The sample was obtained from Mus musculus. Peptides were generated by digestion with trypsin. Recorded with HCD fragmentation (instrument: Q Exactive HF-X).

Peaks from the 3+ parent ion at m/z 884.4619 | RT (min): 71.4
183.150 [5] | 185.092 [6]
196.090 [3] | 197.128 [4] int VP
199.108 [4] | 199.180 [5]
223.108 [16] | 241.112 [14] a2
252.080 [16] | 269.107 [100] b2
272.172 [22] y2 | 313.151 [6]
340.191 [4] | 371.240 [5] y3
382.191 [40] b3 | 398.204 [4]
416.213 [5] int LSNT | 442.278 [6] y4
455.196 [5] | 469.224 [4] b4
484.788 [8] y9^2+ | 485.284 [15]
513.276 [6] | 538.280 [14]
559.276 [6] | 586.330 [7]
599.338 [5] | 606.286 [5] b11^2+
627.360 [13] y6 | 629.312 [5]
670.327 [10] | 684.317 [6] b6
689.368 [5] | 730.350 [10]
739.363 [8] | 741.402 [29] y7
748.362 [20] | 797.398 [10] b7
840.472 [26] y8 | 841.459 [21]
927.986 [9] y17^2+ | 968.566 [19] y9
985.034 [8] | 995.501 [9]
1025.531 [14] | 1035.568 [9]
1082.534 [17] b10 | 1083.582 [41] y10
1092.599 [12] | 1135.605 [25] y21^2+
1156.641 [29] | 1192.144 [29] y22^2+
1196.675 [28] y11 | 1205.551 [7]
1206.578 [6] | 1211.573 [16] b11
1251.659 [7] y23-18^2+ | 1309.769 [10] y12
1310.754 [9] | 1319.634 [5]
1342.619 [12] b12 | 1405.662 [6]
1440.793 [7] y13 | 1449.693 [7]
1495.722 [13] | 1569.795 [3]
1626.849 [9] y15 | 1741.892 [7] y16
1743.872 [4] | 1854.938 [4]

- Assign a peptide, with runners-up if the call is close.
  MHLSNTLLDGEMIIDKVNGQAVPR, probability 99%

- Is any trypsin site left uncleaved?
  Cleavage was missed after K16, for a total of 1.

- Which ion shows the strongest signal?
  It is b2 at m/z 269.107: the first 2 residues (MH), charge 1+.

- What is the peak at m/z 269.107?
  m/z 269.107 is assigned as b2, that is, the first 2 residues (MH), charge 1+.

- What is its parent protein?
  mRNA-capping enzyme (Rngtt, O55236), residues 335 to 358.